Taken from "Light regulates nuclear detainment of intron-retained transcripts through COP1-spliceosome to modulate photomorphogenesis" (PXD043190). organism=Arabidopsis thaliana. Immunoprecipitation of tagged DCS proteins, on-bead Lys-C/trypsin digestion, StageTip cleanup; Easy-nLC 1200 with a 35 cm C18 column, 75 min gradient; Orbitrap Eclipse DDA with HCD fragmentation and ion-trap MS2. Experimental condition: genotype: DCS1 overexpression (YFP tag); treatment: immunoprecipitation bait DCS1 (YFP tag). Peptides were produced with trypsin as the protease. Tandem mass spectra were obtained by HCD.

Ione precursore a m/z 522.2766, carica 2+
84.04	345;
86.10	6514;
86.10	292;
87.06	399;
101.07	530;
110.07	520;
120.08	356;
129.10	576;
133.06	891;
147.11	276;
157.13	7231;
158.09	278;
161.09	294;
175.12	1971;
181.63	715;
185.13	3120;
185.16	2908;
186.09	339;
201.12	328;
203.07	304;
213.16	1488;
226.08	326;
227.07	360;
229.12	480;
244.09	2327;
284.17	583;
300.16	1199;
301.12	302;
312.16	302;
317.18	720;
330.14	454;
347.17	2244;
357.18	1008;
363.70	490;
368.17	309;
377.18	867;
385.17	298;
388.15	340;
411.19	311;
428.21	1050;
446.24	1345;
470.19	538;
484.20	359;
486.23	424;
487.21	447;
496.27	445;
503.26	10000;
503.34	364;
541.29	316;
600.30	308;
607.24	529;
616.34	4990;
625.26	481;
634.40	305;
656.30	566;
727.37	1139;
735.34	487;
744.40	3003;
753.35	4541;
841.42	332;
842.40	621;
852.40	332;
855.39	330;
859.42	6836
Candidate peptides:
1. ALDQLGVGDR, probability 99%
Precursor mass error: -2.0 ppm | Share of listed intensity explained: 72% | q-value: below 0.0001 | Order not fixed by the main ion series: A1-L2, G8-D9
Fragment matches: 84.04: imm Q-NH3, 86.10: imm L/I, 101.07: imm Q, 157.13: a2, 158.09: y1-NH3, 175.12: y1, 185.13: b2, 201.12: internal LD-CO, 229.12: internal LD, 244.09: internal DQ, 300.16: b3, 330.14: y3-NH3, 347.17: y3, 357.18: internal LDQ, 363.70: y7-H2O++, 411.19: b4-NH3, 428.21: b4, 446.24: y4, 486.23: y5-NH3, 503.26: y5, 541.29: b5, 616.34: y6, 727.37: y7-NH3, 744.40: y7, 841.42: y8-H2O, 842.40: y8-NH3, 852.40: b9-NH3, 859.42: y8